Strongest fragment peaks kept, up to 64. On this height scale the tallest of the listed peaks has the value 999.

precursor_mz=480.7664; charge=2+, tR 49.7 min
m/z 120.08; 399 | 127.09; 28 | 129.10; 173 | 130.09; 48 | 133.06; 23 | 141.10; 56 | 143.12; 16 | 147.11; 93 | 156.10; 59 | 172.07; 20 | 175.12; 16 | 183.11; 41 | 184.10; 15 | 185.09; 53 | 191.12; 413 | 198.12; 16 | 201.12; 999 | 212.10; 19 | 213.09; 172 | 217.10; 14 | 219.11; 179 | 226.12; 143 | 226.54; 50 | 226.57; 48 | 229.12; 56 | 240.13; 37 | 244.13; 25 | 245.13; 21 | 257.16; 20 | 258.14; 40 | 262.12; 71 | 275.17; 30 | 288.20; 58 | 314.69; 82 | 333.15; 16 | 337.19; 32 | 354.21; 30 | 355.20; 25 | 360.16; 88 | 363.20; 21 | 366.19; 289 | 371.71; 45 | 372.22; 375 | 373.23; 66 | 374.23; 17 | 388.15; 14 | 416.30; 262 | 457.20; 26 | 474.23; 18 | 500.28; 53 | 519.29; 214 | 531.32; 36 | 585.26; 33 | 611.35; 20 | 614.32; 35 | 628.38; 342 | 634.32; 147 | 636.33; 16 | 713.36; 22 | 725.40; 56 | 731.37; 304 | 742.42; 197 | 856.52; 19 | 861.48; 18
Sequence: AFNPDLRK
P(correct): 98%
Mods: none; Precursor mass error: -0.6 ppm; Matched intensity: 38%; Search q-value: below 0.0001; Protein's organism: Fervidobacterium pennivorans
Matched peaks: 120.08 is F immonium, 129.10 is y1-H2O, 130.09 is y1-NH3, 147.11 is y1, 191.12 is a2, 219.11 is b2, 257.16 is y4-H2O(2+), 314.69 is y5(2+), 333.15 is b3, 363.20 is y6-NH3(2+), 371.71 is y6(2+), 416.30 is y3, 531.32 is y4, 611.35 is y5-NH3, 628.38 is y5, 725.40 is y6-NH3, 742.42 is y6

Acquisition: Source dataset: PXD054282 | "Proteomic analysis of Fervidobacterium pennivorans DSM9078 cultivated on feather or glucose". The material is from Fervidobacterium pennivorans DSM 9078. The sample: strain: DSM 9078; genome: CP003260. Proteolysis: trypsin. Acquired on Orbitrap Exploris 480.